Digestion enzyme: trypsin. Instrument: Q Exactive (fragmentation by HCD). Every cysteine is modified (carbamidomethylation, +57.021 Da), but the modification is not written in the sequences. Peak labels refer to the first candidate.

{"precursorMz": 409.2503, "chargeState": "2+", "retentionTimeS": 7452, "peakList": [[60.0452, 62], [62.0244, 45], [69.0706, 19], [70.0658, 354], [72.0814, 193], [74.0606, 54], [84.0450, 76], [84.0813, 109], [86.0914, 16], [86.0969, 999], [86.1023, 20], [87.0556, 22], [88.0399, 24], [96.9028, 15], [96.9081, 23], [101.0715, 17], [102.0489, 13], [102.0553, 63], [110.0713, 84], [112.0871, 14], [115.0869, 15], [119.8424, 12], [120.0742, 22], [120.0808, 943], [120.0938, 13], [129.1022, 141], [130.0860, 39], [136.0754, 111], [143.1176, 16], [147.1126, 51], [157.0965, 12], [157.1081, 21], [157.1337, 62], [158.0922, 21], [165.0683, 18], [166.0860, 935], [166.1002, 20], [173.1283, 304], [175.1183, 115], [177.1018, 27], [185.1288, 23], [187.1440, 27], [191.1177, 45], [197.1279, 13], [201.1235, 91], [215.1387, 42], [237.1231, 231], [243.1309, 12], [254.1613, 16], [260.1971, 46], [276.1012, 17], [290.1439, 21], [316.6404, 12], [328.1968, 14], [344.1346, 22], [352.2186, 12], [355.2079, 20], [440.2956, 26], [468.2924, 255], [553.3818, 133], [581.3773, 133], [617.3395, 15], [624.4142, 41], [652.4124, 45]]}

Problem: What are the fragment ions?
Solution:
* 166.0860 = y1 +F
* 237.1231 = y2 +A
* 254.1613 = b2 +RP
* 355.2079 = b3 +T
* 468.2924 = b4 +L
* 581.3773 = b5 +I
* 652.4124 = b6 +A
* 440.2956 = a4
* 553.3818 = a5
* 624.4142 = a6
* 157.1337 = internal-IA-CO
* 185.1288 = internal-IA
* 187.1440 = internal-TL-CO
* 197.1279 = internal-TL-H2O
* 215.1387 = internal-TL
* 70.0658 = Imm-P
* 74.0606 = Imm-T
* 86.0969 = Imm-L/I
* 112.0871 = Imm-R-NH3
* 120.0808 = Imm-F

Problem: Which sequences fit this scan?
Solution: RPTLIAF - fairly confident

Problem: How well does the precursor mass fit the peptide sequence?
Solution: Calculated m/z: 409.2502; error: +0.3 ppm.

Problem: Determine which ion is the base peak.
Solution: m/z 86.0969 is Imm-L/I: the immonium ion of leucine or isoleucine.

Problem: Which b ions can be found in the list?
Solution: b2, b3, b4, b5 and b6.